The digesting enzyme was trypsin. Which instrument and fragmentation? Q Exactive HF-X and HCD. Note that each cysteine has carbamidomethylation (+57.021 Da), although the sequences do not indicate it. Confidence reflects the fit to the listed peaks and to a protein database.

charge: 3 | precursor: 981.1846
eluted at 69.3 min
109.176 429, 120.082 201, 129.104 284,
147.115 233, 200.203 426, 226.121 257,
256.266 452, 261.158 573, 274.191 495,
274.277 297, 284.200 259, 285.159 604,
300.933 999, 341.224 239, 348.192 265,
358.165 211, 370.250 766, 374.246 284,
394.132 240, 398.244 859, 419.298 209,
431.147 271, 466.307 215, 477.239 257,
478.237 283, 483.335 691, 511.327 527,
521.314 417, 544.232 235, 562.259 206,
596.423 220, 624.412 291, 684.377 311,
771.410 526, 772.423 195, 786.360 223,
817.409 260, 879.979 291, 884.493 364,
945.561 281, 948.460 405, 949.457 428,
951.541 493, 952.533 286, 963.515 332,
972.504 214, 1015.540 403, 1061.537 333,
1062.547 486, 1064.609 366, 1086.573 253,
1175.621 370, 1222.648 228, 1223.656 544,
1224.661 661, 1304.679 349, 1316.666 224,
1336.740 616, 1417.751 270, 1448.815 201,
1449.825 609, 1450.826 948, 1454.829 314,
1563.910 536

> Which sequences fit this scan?
AIRPLEDGVIADFDITEAMLSYFINK
Conf.: high

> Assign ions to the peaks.
m/z 120.082: immonium F
m/z 129.104: y1-H2O
m/z 147.115: y1
m/z 261.158: y2
m/z 341.224: b3
m/z 374.246: y3
m/z 521.314: y4
m/z 684.377: y5
m/z 771.410: y6
m/z 884.493: y7
m/z 951.541: b9
m/z 1015.540: y8
m/z 1064.609: b10
m/z 1086.573: y9
m/z 1316.666: y11
Probable co-eluting peptide: DADELLEILMEADLDVR/2 at m/z 980.50, with y2 274.191, b4 431.147, b5 544.232, b7 786.360, y7 817.409, y8 948.460, y9 1061.537